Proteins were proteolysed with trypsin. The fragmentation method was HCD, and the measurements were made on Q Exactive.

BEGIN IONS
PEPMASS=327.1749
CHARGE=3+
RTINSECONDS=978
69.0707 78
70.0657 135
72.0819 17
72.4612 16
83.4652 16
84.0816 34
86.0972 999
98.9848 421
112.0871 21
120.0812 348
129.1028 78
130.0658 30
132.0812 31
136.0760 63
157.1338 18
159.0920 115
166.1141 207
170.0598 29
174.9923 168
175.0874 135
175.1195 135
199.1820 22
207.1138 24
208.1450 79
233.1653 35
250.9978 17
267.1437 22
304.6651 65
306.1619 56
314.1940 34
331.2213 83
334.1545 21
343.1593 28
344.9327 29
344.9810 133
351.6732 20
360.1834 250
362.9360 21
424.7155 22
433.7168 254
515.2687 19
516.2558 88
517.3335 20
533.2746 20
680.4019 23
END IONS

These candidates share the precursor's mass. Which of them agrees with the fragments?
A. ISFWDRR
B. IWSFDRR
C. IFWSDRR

C

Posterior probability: 95%
Ions assigned: imm(L/I) = 86.10 | imm(R-17) = 112.09 | imm(F) = 120.08 | imm(W) = 159.09 | y(2)(2+) = 166.11 | y(1) = 175.12 | a(2) = 233.17 | y(4)(2+) = 267.14 | int. FW-28 = 306.16 | y(2)-17 = 314.19 | y(2) = 331.22 | int. FW = 334.15 | y(5)-17(2+) = 351.67 | y(5)(2+) = 360.18 | y(6)-18(2+) = 424.72 | y(6)(2+) = 433.72 | y(4)-18 = 515.27 | y(4) = 533.27